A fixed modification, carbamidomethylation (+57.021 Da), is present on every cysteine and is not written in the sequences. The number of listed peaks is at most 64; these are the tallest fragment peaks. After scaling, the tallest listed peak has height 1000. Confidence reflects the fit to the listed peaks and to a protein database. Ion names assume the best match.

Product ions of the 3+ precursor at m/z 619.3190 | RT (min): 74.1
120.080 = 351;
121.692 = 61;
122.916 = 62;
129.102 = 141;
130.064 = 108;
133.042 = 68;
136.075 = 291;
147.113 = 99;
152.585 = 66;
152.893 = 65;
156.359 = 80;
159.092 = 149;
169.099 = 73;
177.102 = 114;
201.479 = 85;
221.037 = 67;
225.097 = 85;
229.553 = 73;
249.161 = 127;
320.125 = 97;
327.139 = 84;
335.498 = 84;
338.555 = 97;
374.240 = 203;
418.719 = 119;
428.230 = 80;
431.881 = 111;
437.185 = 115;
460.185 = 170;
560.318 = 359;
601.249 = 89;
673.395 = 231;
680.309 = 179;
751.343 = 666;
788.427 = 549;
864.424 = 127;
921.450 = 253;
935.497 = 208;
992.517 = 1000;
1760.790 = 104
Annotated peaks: y1 +K (147.11), y3 +QV (374.24), y4 +W (560.32), y5 +L (673.40), y6 +D (788.43), y7 +F (935.50), y8 +G (992.52), b5 (680.31), b6 +A (751.34), b7 +I (864.42), b8 +G (921.45), y1-18 (129.10), int GFD (320.13), int LWQ (428.23), int EVCA (460.19), immonium F (120.08), immonium C(cam) (133.04), immonium Y (136.08), immonium W (159.09)
Leading candidate: YKEVCAIGFDLWQVK
Reliability: secure, 99%
Theoretical neutral mass: 1854.9338 Da
Precursor mass error: +0.7 ppm
Bond coverage: 9 of 14
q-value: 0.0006
Measured neutral mass: 1854.935 Da
Stretches of unproven order: Y1-C5, Q13-V14

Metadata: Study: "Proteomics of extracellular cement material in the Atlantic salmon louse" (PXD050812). Source organism: Lepeophtheirus salmonis. The study characterises major vault protein paralogues in the salmon louse and their expression across tissues. A single gel band at about 100 kDa from cement of adult female lice was analysed by proteomics to identify the protein. Conditions of this sample: material: cement (egg string material); time: adult female; extract: SDS-PAGE gel band at 100 kDa. The peptides come from proteins digested with trypsin. Which instrument and fragmentation? Orbitrap Eclipse and HCD.